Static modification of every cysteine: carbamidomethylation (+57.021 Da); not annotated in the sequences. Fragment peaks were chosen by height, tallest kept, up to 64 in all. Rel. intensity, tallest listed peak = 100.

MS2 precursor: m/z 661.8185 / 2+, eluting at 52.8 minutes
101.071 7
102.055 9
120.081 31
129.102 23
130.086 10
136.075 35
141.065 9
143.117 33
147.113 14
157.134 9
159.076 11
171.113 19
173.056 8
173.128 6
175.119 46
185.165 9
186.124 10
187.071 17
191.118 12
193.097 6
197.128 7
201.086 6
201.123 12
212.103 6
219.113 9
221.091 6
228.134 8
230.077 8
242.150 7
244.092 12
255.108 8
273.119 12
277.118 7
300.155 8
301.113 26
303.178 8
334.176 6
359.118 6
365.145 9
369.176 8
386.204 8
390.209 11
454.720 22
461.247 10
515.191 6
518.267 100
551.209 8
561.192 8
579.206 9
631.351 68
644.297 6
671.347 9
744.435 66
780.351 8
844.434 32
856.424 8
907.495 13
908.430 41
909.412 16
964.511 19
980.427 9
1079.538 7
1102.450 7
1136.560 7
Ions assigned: 175.119 y1, 303.178 y3, 390.209 y4, 461.247 y5, 518.267 y6, 631.351 y7, 744.435 y8, 907.495 y9, 964.511 y10, 1079.538 y11, 1136.560 y12, 187.071 b2, 244.092 b3, 359.118 b4, 579.206 b6, 561.192 b6-H2O, 159.076 a2, 551.209 a6, 143.117 int(IG-CO), 171.113 int(IG), 173.056 int(DG), 193.097 int(GY-CO), 221.091 int(GY), 230.077 int(GDG), 242.150 int(IGA), 273.119 int(GASG), 334.176 int(GYL), 136.075 imm(Y)
Peptide matches:
- ADGDGYLIGASGAR 0.99
Modifications: none | Molecular formula: C55H87N17O21 | Theoretical neutral mass: 1321.6262 Da | Backbone bonds with an ion: 11 of 13 | Organism: Marchantia polymorpha | Precursor neutral mass: 1321.622 Da | Order not shown by the fragments: A1-D2, G12-A13

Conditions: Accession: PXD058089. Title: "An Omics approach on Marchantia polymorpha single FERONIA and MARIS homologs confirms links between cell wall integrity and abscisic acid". Derived from Marchantia polymorpha. Sample conditions: run type: fraction series; material: thallus with rhizoids; pooled conditions: Tak-1, Tak-2, Mpfer-1, Mpmri-1; extract: strong cation exchange fractionation; fraction: SCX fraction 5. The proteins were cleaved with trypsin. Fragmentation was carried out by HCD, with Q Exactive Plus as the instrument.